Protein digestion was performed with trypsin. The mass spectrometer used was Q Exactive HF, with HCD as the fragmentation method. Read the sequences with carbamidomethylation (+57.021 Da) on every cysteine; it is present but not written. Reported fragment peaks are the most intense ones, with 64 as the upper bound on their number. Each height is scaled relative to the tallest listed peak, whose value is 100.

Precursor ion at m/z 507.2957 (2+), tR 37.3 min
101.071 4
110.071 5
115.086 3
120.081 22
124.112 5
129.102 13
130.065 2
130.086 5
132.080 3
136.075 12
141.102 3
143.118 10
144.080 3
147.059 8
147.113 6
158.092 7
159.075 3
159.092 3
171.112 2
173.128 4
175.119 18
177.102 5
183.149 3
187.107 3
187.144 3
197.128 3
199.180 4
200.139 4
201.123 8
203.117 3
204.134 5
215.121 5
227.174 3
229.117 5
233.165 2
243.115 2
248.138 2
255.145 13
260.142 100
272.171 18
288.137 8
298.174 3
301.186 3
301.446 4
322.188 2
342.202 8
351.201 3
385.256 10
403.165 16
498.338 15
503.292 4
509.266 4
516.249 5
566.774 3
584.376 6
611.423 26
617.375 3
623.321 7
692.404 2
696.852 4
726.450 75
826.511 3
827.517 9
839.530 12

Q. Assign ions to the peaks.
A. a1 = 147.059, y1-NH3 = 158.092, y1 = 175.119, internal LI-CO = 199.180, internal ID-CO = 201.123, internal LI = 227.174, internal ID = 229.117, y2-NH3 = 255.145, a2 = 260.142, y2 = 272.171, b2 = 288.137, internal IDL = 342.202, y3 = 385.256, b3 = 403.165, y4 = 498.338, b4 = 516.249, y5 = 611.423, y6 = 726.450, y7 = 839.530

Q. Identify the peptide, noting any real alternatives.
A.
  (+43.01)-MIDLIIPR, 0.85
  other, 0.15

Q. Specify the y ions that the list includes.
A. y1, y2, y3, y4, y5, y6 and y7.

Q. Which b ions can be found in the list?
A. b2, b3 and b4.

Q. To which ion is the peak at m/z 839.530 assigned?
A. m/z: 839.530 | Ion: y7 | Description: the last 7 residues (IDLIIPR), charge 1+